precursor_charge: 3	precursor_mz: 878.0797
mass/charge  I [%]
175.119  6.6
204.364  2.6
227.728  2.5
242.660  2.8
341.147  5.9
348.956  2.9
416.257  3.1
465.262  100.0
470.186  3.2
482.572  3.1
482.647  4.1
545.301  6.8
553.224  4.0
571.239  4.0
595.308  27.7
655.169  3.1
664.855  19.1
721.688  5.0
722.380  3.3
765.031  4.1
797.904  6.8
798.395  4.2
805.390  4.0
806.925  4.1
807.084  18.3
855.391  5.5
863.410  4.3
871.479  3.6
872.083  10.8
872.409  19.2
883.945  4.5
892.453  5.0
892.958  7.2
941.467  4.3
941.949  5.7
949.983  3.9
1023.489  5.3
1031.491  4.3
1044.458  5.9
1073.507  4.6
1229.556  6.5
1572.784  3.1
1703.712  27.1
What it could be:
1) [-17.0265]-QTQETYDTAPADRQDIRDEAAVR, 99%
Mass error: +0.4 ppm
Share of listed intensity explained: 70%
Backbone bonds with an ion: 11 of 22
Source protein: YqeY-like protein (CLOSTASPAR_03659, C0D319)
Protein's organism: [Clostridium] asparagiforme
Peak labels: 175.119 (y1); 341.147 (b3); 416.257 (y4); 465.262 (y8^2); 470.186 (b4); 545.301 (y5); 553.224 (b5-H2O); 571.239 (b5); 664.855 (y11^2); 722.380 (y12^2); 797.904 (y14-NH3^2); 872.083 (prec-H2O^3); 872.409 (prec-NH3^3); 883.945 (y16-NH3^2); 892.453 (y16^2); 892.958 (y16^2 13C); 941.467 (y17-NH3^2); 949.983 (y17^2); 1031.491 (y18^2); 1044.458 (b18^2); 1073.507 (y19-NH3^2); 1229.556 (b22^2); 1703.712 (b15)

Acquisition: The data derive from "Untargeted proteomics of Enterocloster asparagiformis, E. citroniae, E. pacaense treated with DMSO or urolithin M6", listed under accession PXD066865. Conditions of this sample: material: cell lysate; treatment: vehicle (DMSO); time: 4 h. Digest: trypsin. Instrument = Orbitrap Fusion.